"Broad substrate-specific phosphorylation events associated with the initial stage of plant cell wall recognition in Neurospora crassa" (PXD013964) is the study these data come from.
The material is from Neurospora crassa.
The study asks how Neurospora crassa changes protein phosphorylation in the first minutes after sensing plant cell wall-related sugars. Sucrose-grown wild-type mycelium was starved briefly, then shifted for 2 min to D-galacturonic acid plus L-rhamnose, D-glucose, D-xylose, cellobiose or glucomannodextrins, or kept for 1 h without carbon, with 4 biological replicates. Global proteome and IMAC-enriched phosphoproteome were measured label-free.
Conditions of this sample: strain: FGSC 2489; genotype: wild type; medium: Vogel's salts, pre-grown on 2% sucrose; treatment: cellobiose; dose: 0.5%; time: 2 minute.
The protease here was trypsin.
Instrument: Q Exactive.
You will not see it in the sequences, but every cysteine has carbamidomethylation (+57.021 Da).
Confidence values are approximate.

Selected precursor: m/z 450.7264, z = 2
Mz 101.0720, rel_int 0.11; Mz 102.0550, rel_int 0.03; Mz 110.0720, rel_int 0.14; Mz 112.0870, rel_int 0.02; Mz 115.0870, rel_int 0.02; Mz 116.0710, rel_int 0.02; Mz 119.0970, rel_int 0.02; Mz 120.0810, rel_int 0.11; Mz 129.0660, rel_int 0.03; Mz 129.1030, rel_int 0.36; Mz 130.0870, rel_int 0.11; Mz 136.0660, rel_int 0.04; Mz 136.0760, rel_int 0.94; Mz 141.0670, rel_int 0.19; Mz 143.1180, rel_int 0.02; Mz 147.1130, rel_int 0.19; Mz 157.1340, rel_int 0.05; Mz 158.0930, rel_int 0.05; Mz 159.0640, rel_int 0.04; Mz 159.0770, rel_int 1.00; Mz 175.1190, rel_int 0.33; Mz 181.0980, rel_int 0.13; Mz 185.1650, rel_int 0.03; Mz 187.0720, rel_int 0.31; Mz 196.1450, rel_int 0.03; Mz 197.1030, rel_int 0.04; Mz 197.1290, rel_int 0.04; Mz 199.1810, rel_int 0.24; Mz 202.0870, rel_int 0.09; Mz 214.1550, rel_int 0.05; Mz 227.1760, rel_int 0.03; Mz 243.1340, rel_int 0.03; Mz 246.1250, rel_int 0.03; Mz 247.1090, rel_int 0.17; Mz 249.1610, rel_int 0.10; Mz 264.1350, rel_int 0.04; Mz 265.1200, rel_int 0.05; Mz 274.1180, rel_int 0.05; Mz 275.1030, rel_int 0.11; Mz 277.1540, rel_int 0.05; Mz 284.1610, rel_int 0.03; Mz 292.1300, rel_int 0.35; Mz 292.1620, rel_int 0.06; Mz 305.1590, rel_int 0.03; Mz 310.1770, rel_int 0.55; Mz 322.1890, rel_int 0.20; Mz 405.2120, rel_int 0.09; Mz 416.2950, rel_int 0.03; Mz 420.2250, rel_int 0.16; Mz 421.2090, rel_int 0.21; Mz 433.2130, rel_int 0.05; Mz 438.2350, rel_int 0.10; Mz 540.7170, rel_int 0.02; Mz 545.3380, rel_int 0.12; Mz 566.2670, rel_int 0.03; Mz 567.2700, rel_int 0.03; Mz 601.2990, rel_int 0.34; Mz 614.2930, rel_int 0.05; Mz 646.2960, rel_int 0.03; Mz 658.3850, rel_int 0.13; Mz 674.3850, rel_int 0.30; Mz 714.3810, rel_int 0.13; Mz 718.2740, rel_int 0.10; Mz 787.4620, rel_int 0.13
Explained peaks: 101.0720 imm. Q, 129.1030 y1-18, 130.0870 y1-17, 136.0760 imm. Y, 147.1130 y1, 159.0770 a2, 187.0720 b2, 249.1610 internal LY-28, 264.1350 internal YQ-28, 277.1540 internal LY, 292.1300 internal YQ, 310.1770 y2, 405.2120 internal LYQ, 420.2250 y3-18, 421.2090 y3-17, 438.2350 y3, 601.2990 y4, 714.3810 y5
Candidate: DALYQYK
Match probability: 0.99
Calculated mass: 899.4389 Da; Intensity explained: 59%; Bonds covered: 5 of 6; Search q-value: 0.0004; Protein match: Eukaryotic translation initiation factor 3 subunit A (eif3a, Q7RWT1); Taxon: Neurospora crassa; Neutral mass: 899.438 Da; Order taken from the database: D1-A2